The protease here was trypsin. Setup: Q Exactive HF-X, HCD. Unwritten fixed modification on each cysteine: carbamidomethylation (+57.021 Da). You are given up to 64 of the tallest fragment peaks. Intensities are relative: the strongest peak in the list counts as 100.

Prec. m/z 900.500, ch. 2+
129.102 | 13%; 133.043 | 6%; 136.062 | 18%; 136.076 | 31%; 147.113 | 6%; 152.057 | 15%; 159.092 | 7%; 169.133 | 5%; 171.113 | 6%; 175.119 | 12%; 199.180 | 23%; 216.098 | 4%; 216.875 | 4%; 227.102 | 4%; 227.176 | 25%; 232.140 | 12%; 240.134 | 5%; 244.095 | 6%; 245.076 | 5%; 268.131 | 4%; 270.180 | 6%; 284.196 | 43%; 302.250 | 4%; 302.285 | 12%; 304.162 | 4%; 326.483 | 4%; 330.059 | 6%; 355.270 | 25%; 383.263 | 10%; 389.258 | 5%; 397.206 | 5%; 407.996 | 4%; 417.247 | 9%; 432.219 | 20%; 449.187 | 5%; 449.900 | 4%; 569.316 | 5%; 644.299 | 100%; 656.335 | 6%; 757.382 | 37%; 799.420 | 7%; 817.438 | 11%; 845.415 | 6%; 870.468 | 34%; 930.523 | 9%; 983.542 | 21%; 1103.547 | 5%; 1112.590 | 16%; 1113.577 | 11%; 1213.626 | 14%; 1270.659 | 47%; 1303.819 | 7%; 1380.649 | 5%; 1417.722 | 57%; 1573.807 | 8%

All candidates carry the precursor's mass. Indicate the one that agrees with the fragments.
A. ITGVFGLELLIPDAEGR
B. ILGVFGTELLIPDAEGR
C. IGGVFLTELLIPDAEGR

B, that is, ILGVFGTELLIPDAEGR. The b and y ions that match come to 10 for A, 17 for B and 12 for C.

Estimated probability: 99%
Marked peaks:
- 175.119: y1
- 232.140: y2
- 432.219: y4
- 644.299: y6
- 757.382: y7
- 870.468: y8
- 983.542: y9
- 1112.590: y10
- 1213.626: y11
- 1270.659: y12
- 1417.722: y13
- 1573.807: y15
- 227.176: b2
- 284.196: b3
- 383.263: b4
- 817.438: b8
- 930.523: b9
- 799.420: b8-H2O
- 199.180: a2
- 355.270: a4
- 171.113: int(LG)
- 270.180: int(LGV)
- 304.162: int(GVF)
- 397.206: int(IPDA)
- 417.247: int(LGVF)